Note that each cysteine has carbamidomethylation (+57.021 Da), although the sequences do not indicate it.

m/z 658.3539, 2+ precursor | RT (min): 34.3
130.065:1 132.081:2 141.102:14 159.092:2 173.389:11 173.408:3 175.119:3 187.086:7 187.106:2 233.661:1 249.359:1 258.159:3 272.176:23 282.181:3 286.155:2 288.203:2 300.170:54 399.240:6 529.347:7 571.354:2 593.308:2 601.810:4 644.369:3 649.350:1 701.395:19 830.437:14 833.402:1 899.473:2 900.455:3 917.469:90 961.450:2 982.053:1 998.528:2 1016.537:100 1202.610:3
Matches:
1) LWVSEGDQLLR (99%)
Error: +0.0 ppm
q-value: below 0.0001
Organism: Ferrimicrobium acidiphilum
Precursor neutral mass: 1314.693 Da
Specificity: one end was not made by the enzyme
Order not fixed by the main ion series: Q8-L9
Annotated peaks:
159.092: Imm-W
175.119: y1
187.106: internal VS
258.159: internal WV-CO
272.176: a2
286.155: internal WV
288.203: y2
300.170: b2
399.240: b3
529.347: y4
601.810: y10++
644.369: y5
649.350: p-H2O++
701.395: y6
830.437: y7
917.469: y8
998.528: y9-H2O
1016.537: y9
1202.610: y10

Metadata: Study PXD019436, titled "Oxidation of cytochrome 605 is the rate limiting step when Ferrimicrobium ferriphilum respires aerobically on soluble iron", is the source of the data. This one is from Ferrimicrobium acidiphilum DSM 19497. Experimental condition: run type: fraction series; strain: DSM 19497; material: cells; fraction: basic reverse phase fraction 11. Protease for the digest: trypsin. These are HCD spectra acquired on Orbitrap Fusion.